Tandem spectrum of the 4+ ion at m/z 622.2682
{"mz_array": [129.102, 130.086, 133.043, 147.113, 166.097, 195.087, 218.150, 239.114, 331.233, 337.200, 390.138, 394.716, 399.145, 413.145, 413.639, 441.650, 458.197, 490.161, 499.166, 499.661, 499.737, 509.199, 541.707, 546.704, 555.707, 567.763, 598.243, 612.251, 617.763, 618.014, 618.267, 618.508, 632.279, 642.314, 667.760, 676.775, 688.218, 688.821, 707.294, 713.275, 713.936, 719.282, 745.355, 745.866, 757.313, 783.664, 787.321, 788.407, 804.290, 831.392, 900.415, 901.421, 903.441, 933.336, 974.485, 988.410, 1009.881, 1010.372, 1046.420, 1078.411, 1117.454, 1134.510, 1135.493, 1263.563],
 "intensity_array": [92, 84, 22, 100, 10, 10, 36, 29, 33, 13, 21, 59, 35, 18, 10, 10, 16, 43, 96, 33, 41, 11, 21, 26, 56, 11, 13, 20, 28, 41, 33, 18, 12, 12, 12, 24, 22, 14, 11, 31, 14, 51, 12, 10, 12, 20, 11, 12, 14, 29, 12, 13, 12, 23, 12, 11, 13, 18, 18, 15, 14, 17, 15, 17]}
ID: HTEC[Carbamidomethyl]C[Carbamidomethyl]HGDLLEC[Carbamidomethyl]ADDRADLAK
Certainty: 99%
Modifications: carbamidomethylation on C4, carbamidomethylation on C5 and carbamidomethylation on C12
Formula: C98H156N32O38S3
Calculated monoisotopic mass: 2485.0420 Da
Source protein: Albumin (ALB, P02768)
Taxon: Homo sapiens
Cleavage: one end was not made by the enzyme
Peak assignments: y1 = 147.113, b8^2+ = 499.166, y1-H2O = 129.102, y1-NH3 = 130.086, y7^2+ = 394.716, b9^2+ = 555.707, b18^3+ = 719.282, b8-H2O^2+ = 490.161, p-NH3^4+ = 618.014, y2 = 218.150, y3 = 331.233, p-NH3^4+ isotope = 618.267, y15^2+ = 831.392, b2 = 239.114, p-H2O^4+ = 617.763, b9-H2O^2+ = 546.704, b11^2+ = 676.775, b5 = 688.218, imm. C(cam) = 133.043, y20^3+ = 783.664, b10^2+ = 612.251, b6^2+ = 413.145, y10 = 1134.510, y11 = 1263.563, int. ADDR = 458.197, b18^2+ = 1078.411, y12^2+ = 688.821, y6^2+ = 337.200, b11-H2O^2+ = 667.760, y9 = 974.485, y8 = 903.441, y11^2+ = 632.279, y13^2+ = 745.355, y10^2+ = 567.763, int. HG = 195.087, b7^2+ = 441.650

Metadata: Species of origin: Homo sapiens. Conditions of this sample: material: L-PRF conditioned medium; extract: conditioned medium, 3 kDa ultrafiltration. Protein digestion was performed with trypsin. The instrument in this experiment was LTQ Orbitrap Elite; ions were fragmented by HCD.